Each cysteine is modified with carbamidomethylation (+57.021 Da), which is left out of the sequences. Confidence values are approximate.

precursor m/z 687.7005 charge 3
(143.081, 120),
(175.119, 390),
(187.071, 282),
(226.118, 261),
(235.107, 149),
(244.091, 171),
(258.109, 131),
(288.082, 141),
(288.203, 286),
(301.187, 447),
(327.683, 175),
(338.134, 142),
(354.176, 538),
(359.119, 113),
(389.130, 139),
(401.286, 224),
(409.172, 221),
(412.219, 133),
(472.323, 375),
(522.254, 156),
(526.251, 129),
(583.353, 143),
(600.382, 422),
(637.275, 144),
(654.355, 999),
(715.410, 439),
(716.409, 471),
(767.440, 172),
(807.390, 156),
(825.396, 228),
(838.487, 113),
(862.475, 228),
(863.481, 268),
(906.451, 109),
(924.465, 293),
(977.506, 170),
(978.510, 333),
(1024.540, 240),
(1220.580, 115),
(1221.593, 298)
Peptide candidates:
- EPEALDLGVLGEALPQQPGK, 0.90
Mods: none; Formula: C91H149N23O31; Calculated monoisotopic mass: 2060.0790 Da; Precursor mass error: +0.3 ppm; Matched intensity: 44%; Backbone bonds with an ion: 6 of 19; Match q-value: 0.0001; Protein: Epsin-3 (Epn3, Q91W69); Measured neutral mass: 2060.080 Da
Peak annotations:
654.355	y6
354.176	PQQ internal
301.187	y3
924.465	b9
1024.540	y10
825.396	b8
409.172	b4-H2O
327.683	y6²⁺
767.440	y7
522.254	b5-H2O
807.390	b8-H2O
637.275	b6-H2O
338.134	b3-H2O
412.219	y4-NH3
258.109	GEA internal
526.251	PEALD internal
906.451	b9-H2O

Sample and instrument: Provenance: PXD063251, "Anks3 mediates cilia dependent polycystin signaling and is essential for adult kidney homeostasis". organism=Mus musculus. Experimental condition: strain: Pkd1 flox/flox; Pax8rtTA; TetOCre; material: primary kidney cell culture; extract: anti-Anks3 immunoprecipitate, 75 kDa gel band. Cleavage enzyme: trypsin. The mass spectrometer was Q Exactive Plus.